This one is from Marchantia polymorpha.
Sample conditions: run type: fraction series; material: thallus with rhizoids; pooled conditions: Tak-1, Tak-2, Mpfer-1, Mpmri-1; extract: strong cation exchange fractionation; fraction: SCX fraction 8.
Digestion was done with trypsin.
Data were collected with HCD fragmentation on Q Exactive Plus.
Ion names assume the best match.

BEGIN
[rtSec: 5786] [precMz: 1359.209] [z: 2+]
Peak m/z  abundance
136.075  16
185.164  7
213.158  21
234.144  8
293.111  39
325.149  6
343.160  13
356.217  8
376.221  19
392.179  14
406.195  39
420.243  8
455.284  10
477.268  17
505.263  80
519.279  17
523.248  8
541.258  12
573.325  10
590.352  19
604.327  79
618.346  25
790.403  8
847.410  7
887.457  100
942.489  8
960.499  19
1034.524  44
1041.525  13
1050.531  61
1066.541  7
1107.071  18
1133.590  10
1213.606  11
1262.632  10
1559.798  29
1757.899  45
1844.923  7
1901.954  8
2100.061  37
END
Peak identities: y2 +SK = 234.144; y4 +SV = 420.243; y6 +PS = 604.327; y7 +W = 790.403; y8 +P = 887.457; y9 +F = 1034.524; y10 +V = 1133.590; y11 +E = 1262.632; y14 +PSL = 1559.798; y16 +PT = 1757.899; y17 +S = 1844.923; y18 +G = 1901.954; y20 +PT = 2100.061; y20++ = 1050.531; y21++ +L = 1107.071; b2 +LV = 213.158; b3 +Y = 376.221; b4 +E = 505.263; b5 +L = 618.346; b9 = 960.499; y20-H2O++ = 1041.525; b9-H2O = 942.489; a2 = 185.164; a4 = 477.268; a5 = 590.352; internal YE = 293.111; internal PTGS = 343.160; internal VYE = 392.179; internal YEL = 406.195; internal PTGSPT = 541.258; Y immonium = 136.075
Best match: LVYELPTGSPTPSLEVFPWPSSVSK
Confidence: firm, 99%
Chemical formula: C128H193N27O38 | Theoretical neutral mass: 2716.4000 Da | Explained intensity: 91% | Bond coverage: 16 of 24 | Source protein: Phthiocerol/phthiodiolone dimycocerosyl transferase C-terminal domain-containing protein (AXG93_1080s1000, A0A176W3S9) | Residues: 67-91 | Residues the ladder does not order: L1-V2, P6-T7, P10-T11, P12-L14, P20-S21, S22-V23, S24-K25